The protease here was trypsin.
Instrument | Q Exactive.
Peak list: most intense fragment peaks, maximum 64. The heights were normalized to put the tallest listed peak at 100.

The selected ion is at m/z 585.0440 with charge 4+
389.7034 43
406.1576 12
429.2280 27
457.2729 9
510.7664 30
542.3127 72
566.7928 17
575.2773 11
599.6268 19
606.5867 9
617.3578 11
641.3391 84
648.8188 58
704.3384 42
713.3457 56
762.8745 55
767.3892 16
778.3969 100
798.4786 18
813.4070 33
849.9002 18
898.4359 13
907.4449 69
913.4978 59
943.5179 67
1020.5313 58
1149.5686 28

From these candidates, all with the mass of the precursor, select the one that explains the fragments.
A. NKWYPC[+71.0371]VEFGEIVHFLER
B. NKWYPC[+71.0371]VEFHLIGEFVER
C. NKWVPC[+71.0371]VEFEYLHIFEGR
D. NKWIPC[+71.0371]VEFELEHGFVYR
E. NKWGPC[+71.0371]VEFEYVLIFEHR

D
Looking at matched b and y ions, we get 2 for A, 1 for B, 1 for C, 16 for D and 2 for E.

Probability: 90%
Explained peaks: 389.7034 [y6^2+] | 406.1576 [EFE internal] | 429.2280 [b3] | 510.7664 [y8^2+] | 542.3127 [b4] | 575.2773 [y9^2+] | 641.3391 [y5] | 648.8188 [y10^2+] | 704.3384 [y11-18^2+] | 713.3457 [y11^2+] | 762.8745 [y12^2+] | 778.3969 [y6] | 813.4070 [b6] | 849.9002 [y13^2+] | 898.4359 [y14^2+] | 907.4449 [y7] | 1020.5313 [y8] | 1149.5686 [y9]